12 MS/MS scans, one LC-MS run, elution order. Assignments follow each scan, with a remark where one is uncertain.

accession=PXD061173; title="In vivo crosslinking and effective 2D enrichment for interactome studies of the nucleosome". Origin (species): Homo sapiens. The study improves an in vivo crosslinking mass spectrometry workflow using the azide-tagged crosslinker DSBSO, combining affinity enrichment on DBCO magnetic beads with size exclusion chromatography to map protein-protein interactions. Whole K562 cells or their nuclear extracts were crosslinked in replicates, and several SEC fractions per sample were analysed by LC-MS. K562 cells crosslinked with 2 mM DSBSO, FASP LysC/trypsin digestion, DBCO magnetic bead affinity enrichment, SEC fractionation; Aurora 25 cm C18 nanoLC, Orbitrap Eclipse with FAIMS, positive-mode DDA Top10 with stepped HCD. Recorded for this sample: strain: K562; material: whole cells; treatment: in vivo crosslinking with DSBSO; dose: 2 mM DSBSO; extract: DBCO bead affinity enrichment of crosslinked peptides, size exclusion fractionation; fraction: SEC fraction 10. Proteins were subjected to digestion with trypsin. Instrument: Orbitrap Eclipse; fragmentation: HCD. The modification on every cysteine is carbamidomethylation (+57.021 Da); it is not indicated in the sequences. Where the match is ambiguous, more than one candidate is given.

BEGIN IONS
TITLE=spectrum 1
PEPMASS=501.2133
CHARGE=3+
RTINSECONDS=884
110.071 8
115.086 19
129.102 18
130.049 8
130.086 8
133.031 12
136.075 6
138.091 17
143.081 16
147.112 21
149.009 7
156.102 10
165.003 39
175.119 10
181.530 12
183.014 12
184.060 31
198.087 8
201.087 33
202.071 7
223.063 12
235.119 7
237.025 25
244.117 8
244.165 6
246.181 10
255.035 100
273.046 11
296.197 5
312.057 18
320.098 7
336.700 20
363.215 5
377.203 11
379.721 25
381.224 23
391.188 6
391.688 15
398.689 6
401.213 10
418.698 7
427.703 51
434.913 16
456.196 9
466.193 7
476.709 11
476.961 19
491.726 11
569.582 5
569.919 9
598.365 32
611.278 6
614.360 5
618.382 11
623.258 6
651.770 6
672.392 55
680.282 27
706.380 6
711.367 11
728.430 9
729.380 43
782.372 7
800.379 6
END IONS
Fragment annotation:
110.071  imm H
115.086  a2
129.102  y1-H2O
130.086  y1-NH3
136.075  imm Y
143.081  b2
147.112  y1
363.215  y3-H2O
381.224  y3
611.278  y5
623.258  y12^2+
651.770  y13^2+
680.282  y14^2+
ID: AAGGGGGGENYDDPHK
Probability correct: 90%

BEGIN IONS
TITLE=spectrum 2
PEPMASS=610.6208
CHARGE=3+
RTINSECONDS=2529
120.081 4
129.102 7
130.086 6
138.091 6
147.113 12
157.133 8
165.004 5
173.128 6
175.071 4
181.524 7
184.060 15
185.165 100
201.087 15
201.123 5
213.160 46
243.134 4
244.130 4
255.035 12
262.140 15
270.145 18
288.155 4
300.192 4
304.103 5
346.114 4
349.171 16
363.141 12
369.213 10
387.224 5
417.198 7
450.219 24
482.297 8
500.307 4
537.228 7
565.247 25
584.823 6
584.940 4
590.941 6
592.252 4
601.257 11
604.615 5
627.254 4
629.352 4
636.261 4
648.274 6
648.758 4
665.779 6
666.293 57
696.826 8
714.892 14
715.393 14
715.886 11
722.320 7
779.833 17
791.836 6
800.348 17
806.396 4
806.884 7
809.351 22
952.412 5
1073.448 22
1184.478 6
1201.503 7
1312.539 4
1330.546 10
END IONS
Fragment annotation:
129.102  y1-H2O
130.086  y1-NH3
147.113  y1
173.128  internal IS-CO
175.071  internal SS
185.165  a2
201.123  internal IS
213.160  b2
243.134  internal IE
270.145  internal ISS-H2O
288.155  internal ISS
300.192  b3
369.213  b4-H2O
387.224  b4
417.198  internal SSIE
482.297  b5-H2O
500.307  b5
537.228  y9^2+
592.252  y10-H2O^2+
601.257  y10^2+
604.615  prec-H2O^3+
629.352  b6
665.779  y11^2+
722.320  y12^2+
800.348  y14-H2O^2+
809.351  y14^2+
1073.448  y9
1184.478  y10-NH3
1201.503  y10
1312.539  y11-H2O
1330.546  y11
ID: VISSIEQKT(+79.97)MADGNEK
Probability correct: 40%

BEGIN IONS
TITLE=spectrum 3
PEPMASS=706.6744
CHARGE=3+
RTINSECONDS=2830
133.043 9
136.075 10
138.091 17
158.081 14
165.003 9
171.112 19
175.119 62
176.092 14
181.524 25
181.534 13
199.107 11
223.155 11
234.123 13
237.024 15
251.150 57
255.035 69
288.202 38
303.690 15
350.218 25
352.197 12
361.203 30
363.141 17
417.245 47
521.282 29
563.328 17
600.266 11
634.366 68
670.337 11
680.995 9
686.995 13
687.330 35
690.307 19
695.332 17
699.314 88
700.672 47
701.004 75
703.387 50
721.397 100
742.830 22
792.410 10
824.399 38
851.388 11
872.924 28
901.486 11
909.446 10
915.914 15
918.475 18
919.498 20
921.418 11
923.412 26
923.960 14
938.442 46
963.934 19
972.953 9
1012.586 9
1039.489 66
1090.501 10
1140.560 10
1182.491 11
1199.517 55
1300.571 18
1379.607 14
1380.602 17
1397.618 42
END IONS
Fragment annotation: nothing assigned
ID: unassigned

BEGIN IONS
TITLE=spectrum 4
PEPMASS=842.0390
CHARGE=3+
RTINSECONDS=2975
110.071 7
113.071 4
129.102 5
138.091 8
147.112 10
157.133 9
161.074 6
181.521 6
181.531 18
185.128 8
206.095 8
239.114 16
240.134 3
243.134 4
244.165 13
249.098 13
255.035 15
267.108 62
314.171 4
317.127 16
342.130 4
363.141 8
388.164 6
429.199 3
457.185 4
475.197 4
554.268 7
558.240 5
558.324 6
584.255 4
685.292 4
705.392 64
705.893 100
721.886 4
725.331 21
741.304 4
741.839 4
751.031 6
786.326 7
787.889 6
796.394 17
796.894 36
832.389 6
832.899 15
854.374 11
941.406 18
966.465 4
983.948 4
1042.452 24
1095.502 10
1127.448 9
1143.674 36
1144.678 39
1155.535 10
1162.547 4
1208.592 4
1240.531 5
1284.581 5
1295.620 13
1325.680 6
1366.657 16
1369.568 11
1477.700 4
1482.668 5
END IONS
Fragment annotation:
129.102  y1-H2O
147.112  y1
157.133  a2
185.128  b2
314.171  b3
941.406  y8
1042.452  y9
1127.448  b11
1155.535  y10
1240.531  b12
1284.581  y11
1369.568  b13
1482.668  b14
ID: AIEEEGGDPDNIELTVSTDT(+79.97)PNK
Probability correct: 40%
Also possible: AIEEEGGDPDNIELTVS(+79.97)TDTPNK (prob. 20%); AIEEEGGDPDNIELTVST(+79.97)DTPNK (prob. 10%)
The doubt is over which residue is modified.

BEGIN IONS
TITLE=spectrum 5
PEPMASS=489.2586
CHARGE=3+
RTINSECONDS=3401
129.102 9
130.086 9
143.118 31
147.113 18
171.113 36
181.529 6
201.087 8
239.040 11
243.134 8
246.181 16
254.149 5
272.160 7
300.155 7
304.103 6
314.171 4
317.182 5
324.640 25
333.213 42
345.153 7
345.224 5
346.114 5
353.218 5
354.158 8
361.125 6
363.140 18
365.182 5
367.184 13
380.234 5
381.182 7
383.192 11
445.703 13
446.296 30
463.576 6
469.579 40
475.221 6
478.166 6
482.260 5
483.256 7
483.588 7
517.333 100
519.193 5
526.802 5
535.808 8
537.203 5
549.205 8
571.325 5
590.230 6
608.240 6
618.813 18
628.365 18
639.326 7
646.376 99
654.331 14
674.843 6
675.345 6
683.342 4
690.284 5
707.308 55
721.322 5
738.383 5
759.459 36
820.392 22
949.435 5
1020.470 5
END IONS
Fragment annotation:
129.102  y1-H2O
130.086  y1-NH3
143.118  internal IG-CO
147.113  y1
171.113  internal IG
201.087  internal EA
243.134  internal IE
254.149  b3-H3PO4
314.171  internal AIE
333.213  y3
380.234  y7^2+
446.296  y4
483.256  prec-H2O^3+
483.588  prec-NH3^3+
517.333  y5
628.365  y6-H2O
646.376  y6
690.284  b7-NH3
707.308  b7
759.459  y7
820.392  b8
949.435  b9
1020.470  b10
ID: T(+79.97)IGGINAIEALVSK
Probability correct: 60%
Also possible: T(+79.97)IGGINIAEALVSK (prob. 15%)
Two adjacent residues could be the other way round.

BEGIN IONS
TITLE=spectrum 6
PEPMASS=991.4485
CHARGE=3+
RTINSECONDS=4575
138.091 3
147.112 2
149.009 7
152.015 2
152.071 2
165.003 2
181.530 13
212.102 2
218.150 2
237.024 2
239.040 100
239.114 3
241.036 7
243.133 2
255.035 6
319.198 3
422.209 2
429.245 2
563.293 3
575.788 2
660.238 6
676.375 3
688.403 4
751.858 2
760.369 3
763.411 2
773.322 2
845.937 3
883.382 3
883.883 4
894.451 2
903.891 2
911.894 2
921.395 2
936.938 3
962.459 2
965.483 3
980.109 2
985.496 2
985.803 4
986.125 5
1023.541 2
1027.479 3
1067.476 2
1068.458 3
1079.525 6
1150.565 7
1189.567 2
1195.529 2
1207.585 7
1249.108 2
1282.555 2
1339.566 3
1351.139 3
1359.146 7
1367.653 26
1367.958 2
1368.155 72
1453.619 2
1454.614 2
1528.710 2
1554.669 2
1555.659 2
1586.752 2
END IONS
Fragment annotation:
239.114  b2
319.198  y3
563.293  b6
575.788  b12^2+
660.238  y5
676.375  b7
751.858  b16-NH3^2+
760.369  b16^2+
763.411  b8
773.322  y6
883.382  y15^2+
883.883  y15^2+ 13C
894.451  b9
911.894  y16^2+
965.483  b10
1067.476  y8
1079.525  b11
1150.565  b12
1189.567  b13-H2O
1195.529  y9
1207.585  b13
1282.555  y10
1339.566  y11
1453.619  y12
1454.614  y12 13C
1554.669  y13
1555.659  y13 13C
ID: HTGPGILSMANAGPNTNGSQFFICT(+79.97)AKT
Probability correct: 98%

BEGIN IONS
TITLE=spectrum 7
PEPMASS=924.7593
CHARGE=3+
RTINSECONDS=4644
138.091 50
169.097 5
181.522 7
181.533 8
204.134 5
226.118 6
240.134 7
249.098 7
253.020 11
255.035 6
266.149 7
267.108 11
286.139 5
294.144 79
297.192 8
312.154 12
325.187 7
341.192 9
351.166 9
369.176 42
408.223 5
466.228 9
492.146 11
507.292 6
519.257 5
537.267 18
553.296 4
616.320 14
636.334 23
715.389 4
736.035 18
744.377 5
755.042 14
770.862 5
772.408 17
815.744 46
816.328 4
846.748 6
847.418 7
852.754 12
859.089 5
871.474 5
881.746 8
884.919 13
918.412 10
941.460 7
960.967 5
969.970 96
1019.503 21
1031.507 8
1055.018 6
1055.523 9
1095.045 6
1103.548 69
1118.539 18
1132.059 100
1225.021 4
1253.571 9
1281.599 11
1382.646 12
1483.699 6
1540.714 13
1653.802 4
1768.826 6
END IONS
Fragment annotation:
204.134  y2
341.192  y3
616.320  y5
715.389  y6
772.408  y7
871.474  y8
918.412  prec-H2O^3+
1031.507  y9
1118.539  y10
1281.599  y11
ID: M(+15.99)AKAAAIGIDLGT(+79.97)T(+79.97)YSCVGVFQHGK via the M+1 peak
Probability correct: 85%

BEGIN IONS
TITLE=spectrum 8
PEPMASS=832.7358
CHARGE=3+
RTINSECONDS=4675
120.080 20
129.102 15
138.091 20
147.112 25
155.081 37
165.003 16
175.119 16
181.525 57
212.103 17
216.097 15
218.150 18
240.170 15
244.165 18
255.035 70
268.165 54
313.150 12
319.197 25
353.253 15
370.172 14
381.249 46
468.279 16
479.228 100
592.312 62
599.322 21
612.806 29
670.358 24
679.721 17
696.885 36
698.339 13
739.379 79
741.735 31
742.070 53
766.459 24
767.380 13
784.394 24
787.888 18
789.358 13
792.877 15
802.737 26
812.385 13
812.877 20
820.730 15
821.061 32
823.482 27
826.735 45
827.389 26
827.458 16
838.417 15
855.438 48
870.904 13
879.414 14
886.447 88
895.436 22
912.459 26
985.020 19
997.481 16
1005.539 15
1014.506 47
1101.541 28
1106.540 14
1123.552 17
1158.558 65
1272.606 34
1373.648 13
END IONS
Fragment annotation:
120.080  imm F
129.102  y1-H2O
147.112  y1
155.081  b2
212.103  internal PN
216.097  internal NT
218.150  y2
240.170  a3
268.165  b3
313.150  internal PNT
319.197  y3
353.253  a4
370.172  internal GPNT
381.249  b4
468.279  b5
479.228  y4
592.312  y5
599.322  b6
670.358  b7
739.379  y6
767.380  b8-NH3
784.394  b8
792.877  y14^2+
812.385  y15-H2O^2+
812.877  y15-NH3^2+
826.735  prec-H2O^3+
838.417  b9-NH3
855.438  b9
886.447  y7
895.436  b10-NH3
912.459  b10
997.481  y8-NH3
1014.506  y8
1101.541  y9
1123.552  b12
1158.558  y10
1272.606  y11
1373.648  y12
ID: PGILSMANAGPNTNGSQFFICTAK
Probability correct: 99%

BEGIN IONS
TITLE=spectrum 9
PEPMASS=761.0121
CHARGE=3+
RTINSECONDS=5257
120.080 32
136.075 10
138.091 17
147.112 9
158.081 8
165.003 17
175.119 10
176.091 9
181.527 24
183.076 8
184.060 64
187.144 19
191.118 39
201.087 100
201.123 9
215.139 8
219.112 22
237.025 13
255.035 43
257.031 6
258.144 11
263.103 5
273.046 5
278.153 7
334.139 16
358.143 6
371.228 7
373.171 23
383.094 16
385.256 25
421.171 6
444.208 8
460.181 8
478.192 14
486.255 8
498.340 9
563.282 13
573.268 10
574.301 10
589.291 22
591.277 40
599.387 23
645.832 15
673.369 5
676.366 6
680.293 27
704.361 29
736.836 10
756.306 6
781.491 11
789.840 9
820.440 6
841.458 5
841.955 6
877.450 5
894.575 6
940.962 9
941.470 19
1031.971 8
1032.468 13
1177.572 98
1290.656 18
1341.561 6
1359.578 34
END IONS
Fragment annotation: nothing assigned
ID: unknown

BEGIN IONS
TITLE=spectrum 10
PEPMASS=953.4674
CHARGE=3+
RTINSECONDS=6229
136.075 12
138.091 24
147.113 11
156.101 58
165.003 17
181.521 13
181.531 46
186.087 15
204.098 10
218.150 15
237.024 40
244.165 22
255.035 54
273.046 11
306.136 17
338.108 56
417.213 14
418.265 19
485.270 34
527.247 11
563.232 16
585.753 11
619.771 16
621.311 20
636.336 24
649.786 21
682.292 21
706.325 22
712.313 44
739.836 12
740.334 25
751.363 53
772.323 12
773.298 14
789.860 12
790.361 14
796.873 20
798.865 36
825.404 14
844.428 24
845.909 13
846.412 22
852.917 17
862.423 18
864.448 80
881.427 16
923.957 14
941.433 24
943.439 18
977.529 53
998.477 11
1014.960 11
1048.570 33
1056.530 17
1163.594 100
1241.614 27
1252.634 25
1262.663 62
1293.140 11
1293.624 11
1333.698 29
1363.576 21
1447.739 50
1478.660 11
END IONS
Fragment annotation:
136.075  imm Y
147.113  y1
186.087  internal NA
218.150  y2
418.265  y4
527.247  internal PTEAQ
636.336  y6
649.786  b11^2+
706.325  b12^2+
751.363  y7
789.860  b14-H2O^2+
790.361  b14-NH3^2+
798.865  b14^2+
864.448  y8
941.433  b17^2+
977.529  y9
1048.570  y10
1163.594  y11
1262.663  y12
1333.698  y13
1447.739  y14
ID: NSKKY(+79.97)APTEAQLNAVDALIDSMSLAK
Probability correct: 95%

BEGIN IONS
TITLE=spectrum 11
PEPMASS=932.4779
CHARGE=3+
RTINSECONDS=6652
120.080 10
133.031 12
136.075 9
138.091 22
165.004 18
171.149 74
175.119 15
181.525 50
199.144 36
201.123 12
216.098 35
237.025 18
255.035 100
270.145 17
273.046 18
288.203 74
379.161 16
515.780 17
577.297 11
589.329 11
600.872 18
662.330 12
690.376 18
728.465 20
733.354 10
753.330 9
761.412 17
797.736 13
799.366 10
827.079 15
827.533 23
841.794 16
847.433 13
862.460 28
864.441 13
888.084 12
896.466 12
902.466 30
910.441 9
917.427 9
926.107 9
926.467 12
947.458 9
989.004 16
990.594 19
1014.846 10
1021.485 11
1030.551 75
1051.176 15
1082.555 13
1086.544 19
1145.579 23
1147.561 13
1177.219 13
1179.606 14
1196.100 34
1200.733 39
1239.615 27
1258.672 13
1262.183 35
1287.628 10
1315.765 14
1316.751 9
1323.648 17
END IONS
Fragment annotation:
175.119  y1
201.123  b2
270.145  internal PAT
288.203  y2
515.780  y10^2+
589.329  y5
690.376  y6
761.412  y7
862.460  y8
926.467  prec-H2O^3+
1030.551  y10
1145.579  y11
1147.561  b22^2+
1258.672  y12
ID: SLLS(+79.97)PMSVNAVMKVIDPATATSVDLR
Probability correct: 75%
Also possible: SLLSPMS(+79.97)VNAVMKVIDPATATSVDLR (prob. 10%)
The doubt is over which residue is modified.

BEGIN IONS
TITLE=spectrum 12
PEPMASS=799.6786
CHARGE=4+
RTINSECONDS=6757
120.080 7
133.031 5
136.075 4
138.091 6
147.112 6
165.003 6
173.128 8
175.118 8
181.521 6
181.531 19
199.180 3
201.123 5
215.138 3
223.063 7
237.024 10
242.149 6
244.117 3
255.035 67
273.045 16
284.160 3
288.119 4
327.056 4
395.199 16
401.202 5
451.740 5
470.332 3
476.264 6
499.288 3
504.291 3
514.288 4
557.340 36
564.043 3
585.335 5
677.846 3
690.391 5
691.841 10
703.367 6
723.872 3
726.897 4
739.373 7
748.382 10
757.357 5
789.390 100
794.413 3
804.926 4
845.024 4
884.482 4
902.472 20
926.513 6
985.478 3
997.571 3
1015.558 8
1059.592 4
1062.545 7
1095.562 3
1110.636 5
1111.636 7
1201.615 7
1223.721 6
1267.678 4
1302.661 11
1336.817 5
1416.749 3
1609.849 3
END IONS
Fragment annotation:
175.118  y1
288.119  internal TGE
395.199  y7^2+
401.202  internal LTGE
451.740  y8^2+
476.264  y4
690.391  b8-H2O
789.390  y7
902.472  y8
1015.558  y9
1201.615  y11
1302.661  y12
ID: VALVGPNGAGKS(+79.97)T(+79.97)LLKLLTGELLPTDGMIR via the M+1 peak
Probability correct: 45%
Also possible: VALVGPNGAGKS(+79.97)TLLKLLT(+79.97)GELLPTDGMIR via the M+1 peak (prob. 5%); VALVGPN(+0.98)GAGKS(+79.97)T(+79.97)LLKLLTGELLPTDGMIR (prob. 5%)